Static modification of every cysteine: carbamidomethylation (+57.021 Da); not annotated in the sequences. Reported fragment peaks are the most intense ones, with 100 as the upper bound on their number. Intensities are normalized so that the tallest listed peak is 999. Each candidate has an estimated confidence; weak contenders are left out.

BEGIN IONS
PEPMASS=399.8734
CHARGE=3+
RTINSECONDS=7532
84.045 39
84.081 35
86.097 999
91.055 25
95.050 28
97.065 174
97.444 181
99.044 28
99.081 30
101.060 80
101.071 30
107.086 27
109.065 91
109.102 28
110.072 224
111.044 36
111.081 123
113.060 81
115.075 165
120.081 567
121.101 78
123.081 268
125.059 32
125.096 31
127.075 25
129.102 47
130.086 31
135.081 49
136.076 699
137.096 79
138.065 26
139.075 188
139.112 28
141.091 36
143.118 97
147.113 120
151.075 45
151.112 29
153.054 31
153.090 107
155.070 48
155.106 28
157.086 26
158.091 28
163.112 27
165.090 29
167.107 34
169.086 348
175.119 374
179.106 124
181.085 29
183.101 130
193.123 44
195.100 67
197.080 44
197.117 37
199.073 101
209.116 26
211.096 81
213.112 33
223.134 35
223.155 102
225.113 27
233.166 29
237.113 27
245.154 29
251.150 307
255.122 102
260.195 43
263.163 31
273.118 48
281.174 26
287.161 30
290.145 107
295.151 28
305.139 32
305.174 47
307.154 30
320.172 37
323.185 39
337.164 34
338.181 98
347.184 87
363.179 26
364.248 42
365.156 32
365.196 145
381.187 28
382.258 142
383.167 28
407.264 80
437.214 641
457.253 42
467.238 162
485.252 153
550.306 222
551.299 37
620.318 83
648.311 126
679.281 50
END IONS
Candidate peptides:
* HLSFYIFDR | near certain
Monoisotopic mass: 1196.5978 Da; Mass error: +0.4 ppm; Bond coverage: 7 of 8; Source protein: Ras GTPase-activating protein 3 (Rasa3, Q60790); Residues: 75-83; Taxon: Mus musculus; Measured neutral mass: 1196.598 Da
Fragment ions: imm. L/I (86.10); imm. H (110.07); imm. F (120.08); imm. Y (136.08); y1-NH3+ (158.09); y1+ (175.12); a2+ (223.16); b2+ (251.15); y2-NH3+ (273.12); y2+ (290.15); b3-H2O+ (320.17); b3+ (338.18); y3+ (437.21); a4+ (457.25); b4-H2O+ (467.24); b4+ (485.25); a5+ (620.32); b5+ (648.31)

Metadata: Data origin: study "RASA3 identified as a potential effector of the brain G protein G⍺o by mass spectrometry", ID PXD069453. Taxonomy: Mus musculus. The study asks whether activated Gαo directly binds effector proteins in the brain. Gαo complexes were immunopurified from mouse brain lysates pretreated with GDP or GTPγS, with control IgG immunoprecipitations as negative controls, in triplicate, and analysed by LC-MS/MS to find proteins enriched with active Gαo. The sample: material: whole brain lysate immunoprecipitate; treatment: anti-Gαo IP, GTPγS; dose: 100 µM nucleotide; extract: gel plug in-gel tryptic digest. The protease here was trypsin. Fragmentation by HCD; spectra measured on Q Exactive Plus.